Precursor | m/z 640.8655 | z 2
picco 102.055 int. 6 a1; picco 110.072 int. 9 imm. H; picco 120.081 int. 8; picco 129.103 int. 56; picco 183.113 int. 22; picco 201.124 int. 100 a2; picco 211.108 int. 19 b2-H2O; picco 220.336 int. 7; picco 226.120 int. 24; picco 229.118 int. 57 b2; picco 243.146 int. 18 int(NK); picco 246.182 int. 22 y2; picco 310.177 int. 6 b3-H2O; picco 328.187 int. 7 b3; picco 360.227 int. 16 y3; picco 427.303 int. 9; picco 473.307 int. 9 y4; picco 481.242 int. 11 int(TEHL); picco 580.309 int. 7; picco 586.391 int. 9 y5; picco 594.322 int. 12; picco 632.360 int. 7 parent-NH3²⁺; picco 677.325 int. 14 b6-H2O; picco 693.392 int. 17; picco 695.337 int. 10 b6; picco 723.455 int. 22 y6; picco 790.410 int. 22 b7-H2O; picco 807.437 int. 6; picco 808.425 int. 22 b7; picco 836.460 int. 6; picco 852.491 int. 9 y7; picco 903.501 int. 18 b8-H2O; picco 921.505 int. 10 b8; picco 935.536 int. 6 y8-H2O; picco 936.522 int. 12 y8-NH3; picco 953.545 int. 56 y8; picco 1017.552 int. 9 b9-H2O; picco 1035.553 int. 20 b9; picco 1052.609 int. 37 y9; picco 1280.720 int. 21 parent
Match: EVVTEHLINKV 99%
Theoretical neutral mass: 1279.7136 Da
Share of listed intensity explained: 77%
Source protein: Cullin-3 (CUL3, Q13618)
Location: 79-89
Organism: Homo sapiens
Observed mass: 1279.716 Da

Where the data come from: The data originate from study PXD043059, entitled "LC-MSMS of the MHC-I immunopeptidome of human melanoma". Taxonomy: Homo sapiens. Conditions of this sample: extract: MHC class I immunoprecipitated peptides. Was there a digestion step? No, the peptides were measured without protease treatment. Which instrument? orbitrap.